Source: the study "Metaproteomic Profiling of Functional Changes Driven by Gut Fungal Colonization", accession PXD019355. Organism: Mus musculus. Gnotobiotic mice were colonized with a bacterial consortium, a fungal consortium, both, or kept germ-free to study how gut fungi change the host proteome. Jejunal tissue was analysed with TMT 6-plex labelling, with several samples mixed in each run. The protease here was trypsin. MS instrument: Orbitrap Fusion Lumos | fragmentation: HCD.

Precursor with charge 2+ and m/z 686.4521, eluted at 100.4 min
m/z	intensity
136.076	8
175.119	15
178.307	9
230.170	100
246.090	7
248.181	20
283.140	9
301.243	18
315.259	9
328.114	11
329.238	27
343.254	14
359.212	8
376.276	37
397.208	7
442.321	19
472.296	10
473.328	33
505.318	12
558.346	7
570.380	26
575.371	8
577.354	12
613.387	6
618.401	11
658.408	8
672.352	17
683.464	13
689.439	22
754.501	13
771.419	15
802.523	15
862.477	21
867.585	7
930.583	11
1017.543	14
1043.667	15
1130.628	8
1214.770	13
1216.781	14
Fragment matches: y1 +K(tmt) (376.276), y2 +E (505.318), y3 +L (618.401), y4 +A (689.439), y5 +L (802.523), y6 +Q (930.583), y7 +L (1043.667), b1 +(tmt)-V (329.238), b2 +L (442.321), b3 +Q (570.380), b4 +L (683.464), b5 +A (754.501), b6 +L (867.585), a1 (301.243), tag ion (230.170)
Possible sequences:
- (tmt)-VLQLALEK(tmt) [99%]
PTMs: a TMT 6/10/11-plex tag on the N-terminus and a TMT 6/10/11-plex tag on K8
Precursor mass error: -0.5 ppm
Bonds covered: 7 of 7
Protein match: Antiviral innate immune response receptor RIG-I (Rigi, Q6Q899)
Protein positions: 170-177
Measured neutral mass: 1370.890 Da